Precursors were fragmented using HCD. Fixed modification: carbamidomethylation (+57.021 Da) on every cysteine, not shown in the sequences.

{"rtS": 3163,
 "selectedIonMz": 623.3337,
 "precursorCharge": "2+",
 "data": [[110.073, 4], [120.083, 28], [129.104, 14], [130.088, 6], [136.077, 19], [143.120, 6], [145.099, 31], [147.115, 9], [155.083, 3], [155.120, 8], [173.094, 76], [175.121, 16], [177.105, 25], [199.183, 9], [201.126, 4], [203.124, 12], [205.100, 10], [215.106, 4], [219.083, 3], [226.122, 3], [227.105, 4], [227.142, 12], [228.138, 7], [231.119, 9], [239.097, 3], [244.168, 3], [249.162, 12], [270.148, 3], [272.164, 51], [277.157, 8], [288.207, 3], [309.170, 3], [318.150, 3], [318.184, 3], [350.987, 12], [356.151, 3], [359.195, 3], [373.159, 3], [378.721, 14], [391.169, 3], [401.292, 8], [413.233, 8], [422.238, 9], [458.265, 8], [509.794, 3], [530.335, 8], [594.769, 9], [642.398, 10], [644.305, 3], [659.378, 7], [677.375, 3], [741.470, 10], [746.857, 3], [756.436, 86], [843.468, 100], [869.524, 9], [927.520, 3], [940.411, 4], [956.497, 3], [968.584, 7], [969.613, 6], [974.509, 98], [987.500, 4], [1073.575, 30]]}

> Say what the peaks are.
145.099 a2, 155.083 b2-H2O, 173.094 b2, 175.121 y1, 203.124 internal VM-CO, 219.083 internal MS, 227.105 internal PE, 231.119 internal VM, 244.168 a3, 272.164 b3, 288.207 y2, 318.150 internal VMS, 356.151 internal PEE, 378.721 y6++, 401.292 y3, 413.233 y7-H2O++, 422.238 y7++, 530.335 y4, 659.378 y5, 756.436 y6, 843.468 y7, 956.497 y8-H2O, 974.509 y8, 1073.575 y9

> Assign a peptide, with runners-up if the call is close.
TAVMSPEELLR - 0.99

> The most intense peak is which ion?
m/z 843.468 corresponds to y7, i.e. the last 7 residues (SPEELLR), charge 1+.

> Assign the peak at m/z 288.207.
The peak at m/z 288.207 is the ion y2, which here means the last 2 residues (LR), charge 1+.

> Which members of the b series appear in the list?
b2 and b3.

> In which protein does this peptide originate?
Interleukin-20 receptor subunit beta (IL20RB, Q6UXL0), residues 297 to 307.